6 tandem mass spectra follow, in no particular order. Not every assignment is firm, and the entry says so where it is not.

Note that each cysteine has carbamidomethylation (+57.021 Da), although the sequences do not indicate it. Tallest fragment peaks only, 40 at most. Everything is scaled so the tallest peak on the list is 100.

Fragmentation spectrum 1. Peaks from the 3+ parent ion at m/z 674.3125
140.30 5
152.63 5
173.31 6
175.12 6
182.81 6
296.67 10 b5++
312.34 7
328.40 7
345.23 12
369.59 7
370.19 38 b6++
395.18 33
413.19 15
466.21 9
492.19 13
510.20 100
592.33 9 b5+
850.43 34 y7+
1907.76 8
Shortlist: {"RHLANM(ox)MGEDPETFTQK": "tentative"}

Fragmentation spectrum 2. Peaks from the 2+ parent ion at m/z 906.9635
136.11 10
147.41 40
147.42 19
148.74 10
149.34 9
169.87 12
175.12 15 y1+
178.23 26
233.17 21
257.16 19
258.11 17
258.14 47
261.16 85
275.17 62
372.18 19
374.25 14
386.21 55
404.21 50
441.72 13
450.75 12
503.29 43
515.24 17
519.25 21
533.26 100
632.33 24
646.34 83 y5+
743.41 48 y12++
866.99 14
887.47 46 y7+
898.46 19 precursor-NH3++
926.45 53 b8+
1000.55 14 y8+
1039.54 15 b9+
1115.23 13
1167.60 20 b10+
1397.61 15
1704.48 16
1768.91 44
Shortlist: {"(pyro)-QTDRDTLILQSQQQR": "good"}

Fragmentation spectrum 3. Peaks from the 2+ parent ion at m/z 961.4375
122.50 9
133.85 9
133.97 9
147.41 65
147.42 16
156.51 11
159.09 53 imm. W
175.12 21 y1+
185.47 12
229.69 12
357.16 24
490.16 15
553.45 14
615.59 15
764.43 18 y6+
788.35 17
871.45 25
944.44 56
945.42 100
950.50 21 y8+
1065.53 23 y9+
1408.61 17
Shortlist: {"GGVWDNNNDADLSFELR": "good"}

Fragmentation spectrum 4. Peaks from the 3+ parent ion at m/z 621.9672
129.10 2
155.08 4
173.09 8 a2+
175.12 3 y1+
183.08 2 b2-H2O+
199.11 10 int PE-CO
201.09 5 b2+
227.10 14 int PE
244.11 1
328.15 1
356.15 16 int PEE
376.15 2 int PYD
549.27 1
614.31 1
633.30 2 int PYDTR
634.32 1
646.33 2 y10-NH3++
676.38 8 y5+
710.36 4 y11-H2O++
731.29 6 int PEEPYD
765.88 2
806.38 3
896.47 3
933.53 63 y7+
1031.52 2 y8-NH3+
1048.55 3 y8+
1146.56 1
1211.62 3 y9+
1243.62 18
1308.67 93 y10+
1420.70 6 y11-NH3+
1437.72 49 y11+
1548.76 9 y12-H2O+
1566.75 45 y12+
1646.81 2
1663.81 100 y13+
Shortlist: {"EAPEEPYDTRPLYQR": "firm"}

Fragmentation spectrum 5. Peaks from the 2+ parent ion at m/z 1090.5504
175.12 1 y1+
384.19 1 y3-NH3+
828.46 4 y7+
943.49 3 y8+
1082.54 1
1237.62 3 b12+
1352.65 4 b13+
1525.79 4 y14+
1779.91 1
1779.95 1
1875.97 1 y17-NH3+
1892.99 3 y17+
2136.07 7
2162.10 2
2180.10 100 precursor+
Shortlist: {"TGENPRPGTVIDDVVTQPER": "good"}

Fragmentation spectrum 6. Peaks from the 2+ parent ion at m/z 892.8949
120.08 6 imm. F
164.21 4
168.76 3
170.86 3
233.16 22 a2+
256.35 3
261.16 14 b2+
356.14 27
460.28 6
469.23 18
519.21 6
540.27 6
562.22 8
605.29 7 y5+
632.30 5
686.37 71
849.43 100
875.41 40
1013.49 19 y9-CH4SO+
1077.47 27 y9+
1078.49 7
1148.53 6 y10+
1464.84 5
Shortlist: {"IFESCAPDLM(ox)TNNEK": "good"}

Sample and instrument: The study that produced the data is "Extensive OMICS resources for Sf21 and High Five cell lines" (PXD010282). Organisms in this study: Spodoptera frugiperda and Trichoplusia ni. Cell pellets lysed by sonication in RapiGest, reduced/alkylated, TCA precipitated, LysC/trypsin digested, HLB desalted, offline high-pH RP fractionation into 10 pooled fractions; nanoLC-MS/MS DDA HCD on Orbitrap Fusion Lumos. Peptides were produced with trypsin as the protease. Fragment m/z values are singly charged equivalents where a charge could be assigned, and as recorded otherwise.